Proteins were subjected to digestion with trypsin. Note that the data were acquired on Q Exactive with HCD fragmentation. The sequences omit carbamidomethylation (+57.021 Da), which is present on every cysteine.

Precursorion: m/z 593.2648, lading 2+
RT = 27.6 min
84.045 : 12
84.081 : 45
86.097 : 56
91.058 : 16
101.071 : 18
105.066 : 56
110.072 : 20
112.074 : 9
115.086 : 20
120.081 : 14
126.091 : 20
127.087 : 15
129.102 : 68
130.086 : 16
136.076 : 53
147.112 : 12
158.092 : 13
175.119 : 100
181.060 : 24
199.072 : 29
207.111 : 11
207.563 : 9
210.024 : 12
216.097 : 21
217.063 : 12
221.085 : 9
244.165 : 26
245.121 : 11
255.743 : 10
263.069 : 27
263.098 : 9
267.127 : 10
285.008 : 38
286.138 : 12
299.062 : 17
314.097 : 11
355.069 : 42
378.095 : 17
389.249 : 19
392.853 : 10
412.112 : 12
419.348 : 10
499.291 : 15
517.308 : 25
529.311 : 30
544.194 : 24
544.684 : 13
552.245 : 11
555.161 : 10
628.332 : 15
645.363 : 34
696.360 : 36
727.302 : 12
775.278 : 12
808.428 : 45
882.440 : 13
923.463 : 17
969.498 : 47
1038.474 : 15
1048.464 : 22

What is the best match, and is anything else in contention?
M(+15.99)DDYQQTIR
Assignment confidence: 99%
Could also be: -

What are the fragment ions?
175.119 = y1, 86.097 = Imm-L/I, 136.076 = Imm-Y, 808.428 = y6, 645.363 = y5, 199.072 = b2-CH4SO, 263.069 = b2, 517.308 = y4, 389.249 = y3, 101.071 = Imm-Q, 378.095 = b3, 923.463 = y7, 1038.474 = y8, 499.291 = y4-H2O, 158.092 = y1-NH3, 84.045 = Imm-Q-NH3, 314.097 = b3-CH4SO

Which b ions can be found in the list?
b2 and b3.

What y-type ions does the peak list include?
y1, y3, y4, y5, y6, y7 and y8.